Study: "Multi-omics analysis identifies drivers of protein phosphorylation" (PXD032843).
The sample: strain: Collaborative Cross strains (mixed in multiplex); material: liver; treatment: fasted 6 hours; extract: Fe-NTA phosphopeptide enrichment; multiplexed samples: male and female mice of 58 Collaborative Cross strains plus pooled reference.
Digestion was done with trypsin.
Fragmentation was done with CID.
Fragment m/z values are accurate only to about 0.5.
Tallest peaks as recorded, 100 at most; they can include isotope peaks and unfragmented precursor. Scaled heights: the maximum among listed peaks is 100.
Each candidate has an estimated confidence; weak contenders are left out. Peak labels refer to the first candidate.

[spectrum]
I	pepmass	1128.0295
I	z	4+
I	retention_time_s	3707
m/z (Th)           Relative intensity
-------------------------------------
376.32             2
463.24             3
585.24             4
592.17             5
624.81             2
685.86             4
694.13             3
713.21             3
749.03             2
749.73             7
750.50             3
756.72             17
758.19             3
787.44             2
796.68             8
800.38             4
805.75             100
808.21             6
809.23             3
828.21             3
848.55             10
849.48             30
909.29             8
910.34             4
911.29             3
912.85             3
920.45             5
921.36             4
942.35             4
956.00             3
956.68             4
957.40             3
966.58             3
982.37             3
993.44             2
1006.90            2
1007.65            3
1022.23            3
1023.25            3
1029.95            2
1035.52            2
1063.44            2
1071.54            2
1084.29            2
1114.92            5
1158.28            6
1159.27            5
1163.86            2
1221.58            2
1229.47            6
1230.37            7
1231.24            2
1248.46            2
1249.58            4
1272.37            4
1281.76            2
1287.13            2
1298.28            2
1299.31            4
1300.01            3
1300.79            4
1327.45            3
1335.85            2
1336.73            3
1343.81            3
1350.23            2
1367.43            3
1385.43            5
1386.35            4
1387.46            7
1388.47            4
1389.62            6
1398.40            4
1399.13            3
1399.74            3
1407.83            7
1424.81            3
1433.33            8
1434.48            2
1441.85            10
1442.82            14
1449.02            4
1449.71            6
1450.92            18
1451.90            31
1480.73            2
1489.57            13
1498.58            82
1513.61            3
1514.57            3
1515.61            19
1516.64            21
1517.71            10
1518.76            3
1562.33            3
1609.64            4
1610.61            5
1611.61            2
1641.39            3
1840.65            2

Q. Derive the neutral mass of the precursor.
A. Computed: 4508.089 Da. Method: (m/z − 1.00728) × 4.

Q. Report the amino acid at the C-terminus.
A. Lysine [K].

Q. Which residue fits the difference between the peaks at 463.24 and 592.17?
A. Between the peaks lies a gap of 128.93, matching glutamate (E), for which the residue mass is 129.04.

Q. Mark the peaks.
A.
- 463.24: y2
- 592.17: y3
- 808.21: y5
- 909.29: y6
- 1248.46: y9
- 1609.64: y12
- 805.75: y12(2+)
- 848.55: y13(2+)
- 585.24: b3
- 713.21: b4
- 828.21: b5
- 942.35: b6
- 1229.47: b9
- 1387.46: b11
- 1515.61: b12
- 1450.92: b25(2+)
- 1441.85: b25-H2O(2+)
- 756.72: y11(2+) or y12-H3PO4(2+)
- 809.23: y5 isotope
- 910.34: y6 isotope
- 1388.47: b11 isotope
- 1516.64: b12 isotope

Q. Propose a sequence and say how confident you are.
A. (+229.16)-NIQQDNSEAGTQPQVQTDGQQTSQSPPS(+79.97)PELTSEESK(+229.16) [0.95]

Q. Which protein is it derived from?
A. Heat shock protein 105 kDa (Hsph1, Q61699), residues 531 to 567.